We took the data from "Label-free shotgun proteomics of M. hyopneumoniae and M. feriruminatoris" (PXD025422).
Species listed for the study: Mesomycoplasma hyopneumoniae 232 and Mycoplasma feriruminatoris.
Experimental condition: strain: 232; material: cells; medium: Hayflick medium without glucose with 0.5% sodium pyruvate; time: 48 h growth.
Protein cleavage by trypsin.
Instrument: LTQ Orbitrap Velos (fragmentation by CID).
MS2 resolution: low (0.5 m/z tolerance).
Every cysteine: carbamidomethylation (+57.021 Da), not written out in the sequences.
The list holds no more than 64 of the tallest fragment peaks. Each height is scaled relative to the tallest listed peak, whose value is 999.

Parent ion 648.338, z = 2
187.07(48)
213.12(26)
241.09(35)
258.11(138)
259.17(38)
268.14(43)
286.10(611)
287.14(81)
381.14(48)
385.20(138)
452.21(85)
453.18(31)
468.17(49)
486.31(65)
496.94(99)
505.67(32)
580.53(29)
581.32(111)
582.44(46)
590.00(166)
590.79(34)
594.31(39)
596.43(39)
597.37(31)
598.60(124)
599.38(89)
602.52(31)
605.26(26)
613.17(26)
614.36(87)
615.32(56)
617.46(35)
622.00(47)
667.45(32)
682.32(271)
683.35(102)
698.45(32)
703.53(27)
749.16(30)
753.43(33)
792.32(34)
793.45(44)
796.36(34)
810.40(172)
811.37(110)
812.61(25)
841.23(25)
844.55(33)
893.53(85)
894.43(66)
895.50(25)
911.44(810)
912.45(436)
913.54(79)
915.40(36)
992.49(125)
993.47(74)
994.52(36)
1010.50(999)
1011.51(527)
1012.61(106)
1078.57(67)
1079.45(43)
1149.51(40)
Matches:
  VWVTQTEAYAK, firm
Modifications: none; Chemical formula: C60H90N14O18; Theoretical neutral mass: 1294.6558 Da; Backbone bonds with an ion: 9 of 10; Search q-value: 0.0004; Residues the ladder does not order: V1-W2
Marked peaks:
  258.11 a(2)
  268.14 b(2)-H2O
  286.10 b(2)
  381.14 y(3)
  385.20 b(3)
  452.21 y(4)
  453.18 y(4) 13C
  468.17 b(4)-H2O
  486.31 b(4)
  496.94 y(9)-H2O++
  581.32 y(5)
  582.44 y(5) 13C
  590.00 y(10)-H2O++
  596.43 b(5)-H2O
  614.36 b(5)
  682.32 y(6)
  683.35 y(6) 13C
  792.32 y(7)-H2O
  793.45 y(7)-NH3
  810.40 y(7)
  811.37 y(7) 13C
  844.55 b(7)
  893.53 y(8)-H2O
  911.44 y(8)
  912.45 y(8) 13C
  915.40 b(8)
  992.49 y(9)-H2O
  1010.50 y(9)
  1011.51 y(9) 13C
  1078.57 b(9)
  1079.45 b(9) 13C
  1149.51 b(10)